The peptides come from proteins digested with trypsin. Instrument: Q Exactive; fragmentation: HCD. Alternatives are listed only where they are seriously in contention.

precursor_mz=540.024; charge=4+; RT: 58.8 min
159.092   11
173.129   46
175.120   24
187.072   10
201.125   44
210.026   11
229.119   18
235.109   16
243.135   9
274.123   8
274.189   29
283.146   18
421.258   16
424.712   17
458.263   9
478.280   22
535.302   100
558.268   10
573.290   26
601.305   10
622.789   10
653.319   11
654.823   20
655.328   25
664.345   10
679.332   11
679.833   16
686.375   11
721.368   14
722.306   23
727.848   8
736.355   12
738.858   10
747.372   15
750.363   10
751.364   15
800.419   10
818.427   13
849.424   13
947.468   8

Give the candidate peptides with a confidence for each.
SLKEDLNLEHEQGEGGFVR (secure)

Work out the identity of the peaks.
173.129: a2
175.120: y1
187.072: int(GE)
201.125: b2
229.119: int(DL)
243.135: int(LE)
274.189: y2
421.258: y3
458.263: b4
478.280: y4
535.302: y5
558.268: y10++
573.290: b5
622.789: y11++
654.823: b11++
655.328: b11++ isotope
664.345: y6
679.332: y12++
679.833: y12++ isotope
686.375: b6
721.368: y7
736.355: y13++
738.858: b13-NH3++
747.372: b13++
800.419: b7
849.424: y8

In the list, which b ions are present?
b2, b4, b5, b6, b7, b11 and b13.

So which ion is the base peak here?
That peak, m/z 535.302, is y5: the last 5 residues (GGFVR), charge 1+.

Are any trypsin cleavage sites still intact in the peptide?
1 (after K3).